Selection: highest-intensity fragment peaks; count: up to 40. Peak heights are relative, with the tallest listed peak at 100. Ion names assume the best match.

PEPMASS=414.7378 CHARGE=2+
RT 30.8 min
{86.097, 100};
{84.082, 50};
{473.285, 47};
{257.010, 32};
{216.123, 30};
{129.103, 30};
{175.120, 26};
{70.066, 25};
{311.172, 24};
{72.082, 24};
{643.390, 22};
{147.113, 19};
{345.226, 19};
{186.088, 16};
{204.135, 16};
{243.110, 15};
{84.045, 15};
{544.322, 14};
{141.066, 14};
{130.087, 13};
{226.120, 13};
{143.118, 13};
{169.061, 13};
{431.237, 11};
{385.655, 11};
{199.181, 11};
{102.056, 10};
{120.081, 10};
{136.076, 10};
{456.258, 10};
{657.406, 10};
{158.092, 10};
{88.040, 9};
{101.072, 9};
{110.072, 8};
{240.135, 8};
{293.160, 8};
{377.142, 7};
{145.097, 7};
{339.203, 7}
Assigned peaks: 175.120 [y1] | 345.226 [y3] | 473.285 [y4] | 643.390 [y6] | 186.088 [b2] | 243.110 [b3] | 456.258 [y4-NH3] | 169.061 [b2-NH3] | 158.092 [a2] | 84.045 [immonium Q-NH3] | 86.097 [immonium L/I] | 101.072 [immonium Q]
Candidate: ANGIQGLR
ID confidence: confident
Also possible: none close
Formula: C34H61N13O11
Intensity explained: 40%
Bond coverage: 5 of 7
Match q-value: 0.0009
Protein match: Insulin-degrading enzyme (IDE, P14735)
Residues the ladder does not order: A1-N2, G6-L7

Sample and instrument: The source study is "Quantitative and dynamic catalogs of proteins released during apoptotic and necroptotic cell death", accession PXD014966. Species: Homo sapiens. Sample details: time: 7 h; method: label-free. The proteins had been digested by trypsin. How were the ions fragmented? By HCD.